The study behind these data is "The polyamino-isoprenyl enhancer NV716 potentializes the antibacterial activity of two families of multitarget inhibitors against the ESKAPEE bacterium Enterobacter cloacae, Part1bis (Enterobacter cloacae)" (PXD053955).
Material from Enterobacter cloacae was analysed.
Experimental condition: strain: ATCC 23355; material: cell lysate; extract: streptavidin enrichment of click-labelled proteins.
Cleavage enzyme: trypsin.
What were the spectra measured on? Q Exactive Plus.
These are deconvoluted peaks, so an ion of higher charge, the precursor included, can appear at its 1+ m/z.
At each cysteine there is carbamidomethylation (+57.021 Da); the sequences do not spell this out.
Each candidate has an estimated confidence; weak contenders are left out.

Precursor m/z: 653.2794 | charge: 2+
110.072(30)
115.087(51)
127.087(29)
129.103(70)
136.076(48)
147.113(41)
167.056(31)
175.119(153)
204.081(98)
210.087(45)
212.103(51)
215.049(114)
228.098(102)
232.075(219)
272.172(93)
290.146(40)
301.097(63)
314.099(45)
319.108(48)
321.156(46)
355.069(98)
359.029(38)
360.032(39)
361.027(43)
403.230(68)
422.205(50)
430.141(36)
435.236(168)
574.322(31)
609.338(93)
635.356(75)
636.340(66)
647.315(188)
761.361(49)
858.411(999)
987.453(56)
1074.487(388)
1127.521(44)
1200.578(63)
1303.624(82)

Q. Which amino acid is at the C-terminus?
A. Arginine [R].

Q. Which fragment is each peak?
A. 175.119 = y1, 272.172 = y2, 435.236 = y3, 647.315 = y5, 761.361 = y6, 858.411 = y7, 987.453 = y8, 1074.487 = y9, 232.075 = b2, 319.108 = b3, 301.097 = b3-18, 430.141 = b4-18, 204.081 = a2, 212.103 = int. PN, 136.076 = immonium Y

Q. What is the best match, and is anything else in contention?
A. ACSEPNPDYPR
Probability: 99%

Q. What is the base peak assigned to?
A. What appears at m/z 858.411 is y7, namely the last 7 residues (PNPDYPR), charge 1+.